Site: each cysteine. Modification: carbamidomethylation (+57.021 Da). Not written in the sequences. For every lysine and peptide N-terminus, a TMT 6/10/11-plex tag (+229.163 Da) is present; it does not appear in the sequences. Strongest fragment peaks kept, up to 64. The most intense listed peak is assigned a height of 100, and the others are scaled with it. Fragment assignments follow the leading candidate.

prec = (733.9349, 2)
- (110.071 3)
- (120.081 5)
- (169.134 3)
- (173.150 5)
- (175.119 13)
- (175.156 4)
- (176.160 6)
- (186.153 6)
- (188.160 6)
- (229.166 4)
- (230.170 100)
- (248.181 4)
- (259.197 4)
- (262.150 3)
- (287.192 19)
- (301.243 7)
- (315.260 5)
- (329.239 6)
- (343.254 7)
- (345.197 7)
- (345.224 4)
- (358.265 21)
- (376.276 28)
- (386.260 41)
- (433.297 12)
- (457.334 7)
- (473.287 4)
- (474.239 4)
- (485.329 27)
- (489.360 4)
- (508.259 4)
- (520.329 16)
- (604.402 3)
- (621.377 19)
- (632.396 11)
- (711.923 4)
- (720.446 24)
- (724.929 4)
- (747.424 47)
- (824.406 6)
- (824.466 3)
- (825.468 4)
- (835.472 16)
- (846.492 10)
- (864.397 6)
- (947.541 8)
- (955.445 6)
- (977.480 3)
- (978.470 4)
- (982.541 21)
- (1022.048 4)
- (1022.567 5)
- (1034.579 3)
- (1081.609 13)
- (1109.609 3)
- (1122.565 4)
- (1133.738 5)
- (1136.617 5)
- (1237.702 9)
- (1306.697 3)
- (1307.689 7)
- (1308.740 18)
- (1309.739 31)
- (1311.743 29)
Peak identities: y1 (376.276), y2 (433.297), y3 (520.329), y4 (621.377), y5 (720.446), y6 (835.472), y7 (982.541), y8 (1081.609), b1 (287.192), b2 (386.260), b3 (485.329), b4 (632.396), b5 (747.424), b6 (846.492), b7 (947.541), b8 (1034.579), a1 (259.197), a2 (358.265), a3 (457.334), a4 (604.402), precursor-H2O++ (724.929), imm(F) (120.081), intact tag (230.170)
Best candidate: GVVFDVTSGK - 99%
Error: +0.4 ppm
Bonds covered: 9 of 9
Protein match: Neudesin (Nenf, Q6IUR5)
Location: 69-78
Residues the ladder does not order: none

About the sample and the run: Origin (species): Rattus norvegicus. The sample: strain: INS-1E; material: cell lysate; medium: Krebs-Ringer bicarbonate HEPES buffer; multiplexed conditions: high glucose 16.7 mM and low glucose 2.5 mM at 5, 30 and 60 min. Protease used: trypsin. Instrument for these spectra: LTQ Orbitrap Elite.